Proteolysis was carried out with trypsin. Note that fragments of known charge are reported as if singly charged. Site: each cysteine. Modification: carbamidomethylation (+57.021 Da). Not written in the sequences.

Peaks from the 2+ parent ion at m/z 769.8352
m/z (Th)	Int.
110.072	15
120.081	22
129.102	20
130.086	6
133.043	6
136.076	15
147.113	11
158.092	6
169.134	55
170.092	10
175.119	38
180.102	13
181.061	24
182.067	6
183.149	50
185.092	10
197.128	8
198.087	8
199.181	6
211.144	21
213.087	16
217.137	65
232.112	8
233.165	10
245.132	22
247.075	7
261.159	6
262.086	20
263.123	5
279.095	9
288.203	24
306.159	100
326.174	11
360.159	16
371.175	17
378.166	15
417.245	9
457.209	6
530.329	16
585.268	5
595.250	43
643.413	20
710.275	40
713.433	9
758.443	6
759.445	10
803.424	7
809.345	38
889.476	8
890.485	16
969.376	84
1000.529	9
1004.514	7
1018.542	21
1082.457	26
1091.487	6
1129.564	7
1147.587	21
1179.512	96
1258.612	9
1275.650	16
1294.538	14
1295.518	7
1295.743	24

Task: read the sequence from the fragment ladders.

The neutral mass is 1537.656 Da for the 2+ precursor at m/z 769.8352.

The y series is read from the C-terminus and starts from water plus a proton (19.018):
y1 175.119: +156.101 = R
y2 306.159: +131.040 = M
y? 595.250: +289.091 = possibly C(+57.02) + E
y? 710.275: +115.025 = D
y? 809.345: +99.070 = V
y? 969.376: +160.031 = C(+57.02)
y? 1082.457: +113.081 = L/I
y? 1179.512: +97.055 = P
y? 1294.538: +115.026 = D
From the last y ion to the whole peptide (MH+): 244.13 = possibly F + P, or L/I + M

The b series is read from the N-terminus and starts from a proton (1.007):
b2 245.132: +244.125 = possibly F + P, or L/I + M
b3 360.159: +115.027 = D
b4 457.209: +97.050 = P

Putting the steps together: (244.125 Da)DPLCVD(289.091 Da)MR. This is not a full sequence. L = Leu or Ile.

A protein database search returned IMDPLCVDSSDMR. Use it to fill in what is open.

Gap 244.125 -> IM (244.125)
Gap 289.091 -> SSD (289.091)
The peptide's calculated mass is 1537.657 Da.

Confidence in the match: near certain, 99%
Labelled peaks:
m/z 133.043: imm(C(cam))
m/z 158.092: y1-NH3
m/z 175.119: y1
m/z 183.149: PL-CO internal
m/z 185.092: DP-CO internal
m/z 211.144: PL internal
m/z 213.087: DP internal
m/z 217.137: a2
m/z 245.132: b2
m/z 247.075: MD internal
m/z 306.159: y2
m/z 326.174: DPL internal
m/z 360.159: b3
m/z 371.175: PLC internal
m/z 457.209: b4
m/z 585.268: PLCVD internal
m/z 595.250: y5
m/z 710.275: y6
m/z 809.345: y7
m/z 969.376: y8
m/z 1082.457: y9
m/z 1179.512: y10
m/z 1294.538: y11